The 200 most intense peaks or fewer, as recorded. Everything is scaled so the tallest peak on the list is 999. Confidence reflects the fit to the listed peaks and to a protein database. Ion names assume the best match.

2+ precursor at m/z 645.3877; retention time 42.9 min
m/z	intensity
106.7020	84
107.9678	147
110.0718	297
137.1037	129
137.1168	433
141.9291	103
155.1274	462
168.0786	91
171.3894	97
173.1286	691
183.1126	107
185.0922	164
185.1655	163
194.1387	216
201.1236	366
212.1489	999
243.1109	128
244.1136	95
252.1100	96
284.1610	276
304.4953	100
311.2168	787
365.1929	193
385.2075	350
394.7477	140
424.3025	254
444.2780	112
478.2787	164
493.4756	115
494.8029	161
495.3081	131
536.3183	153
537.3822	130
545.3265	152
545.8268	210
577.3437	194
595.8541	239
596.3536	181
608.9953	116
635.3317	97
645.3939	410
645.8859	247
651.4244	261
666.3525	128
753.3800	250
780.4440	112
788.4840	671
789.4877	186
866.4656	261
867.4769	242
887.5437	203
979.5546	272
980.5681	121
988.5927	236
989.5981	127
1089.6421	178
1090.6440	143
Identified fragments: y1 +K[Label:13C(6)15N(2)] = 155.1274, y2 +G = 212.1489, y3 +V = 311.2168, y4 +I = 424.3025, y5 +I = 537.3822, y6 +N = 651.4244, y7 +H = 788.4840, y7 2+ = 394.7477, y8 +V = 887.5437, y8 2+ = 444.2780, y9 +T = 988.5927, y9 2+ = 494.8029, y10 +T = 1089.6421, y10 2+ = 545.3265, y11 2+ +T = 595.8541, b2 +VT = 201.1236, b7 = 753.3800, b8 +I = 866.4656, b9 +I = 979.5546, y1-H2O = 137.1168, y2-H2O = 194.1387, y10-H2O 2+ = 536.3183, b2-H2O = 183.1126, b3-H2O = 284.1610, b4-H2O = 385.2075, a2 = 173.1286, int. HN = 252.1100, int. HNI = 365.1929, int. HNII = 478.2787, immonium H = 110.0718, y9 2+ iso1 = 495.3081, y11 2+ iso1 = 596.3536, y7 iso1 = 789.4877, b8 iso1 = 867.4769, y9 iso1 = 989.5981, y10 iso1 = 1090.6440
Assignment: VTTTVHNIIVGK[Label:13C(6)15N(2)]
Match probability: 0.99
Modifications: a heavy SILAC label on K12
From protein: Oxysterol-binding protein 1 (OSBP, P22059)
Location: 578-589
Residues whose order the peaks leave open: none

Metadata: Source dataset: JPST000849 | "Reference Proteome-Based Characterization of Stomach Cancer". Derived from Homo sapiens. The sample: strain: SNU-1; material: cells; health: stomach cancer; fraction: fraction 7. Protease for the digest: trypsin. Instrument used: Q Exactive. Fragmentation used: HCD.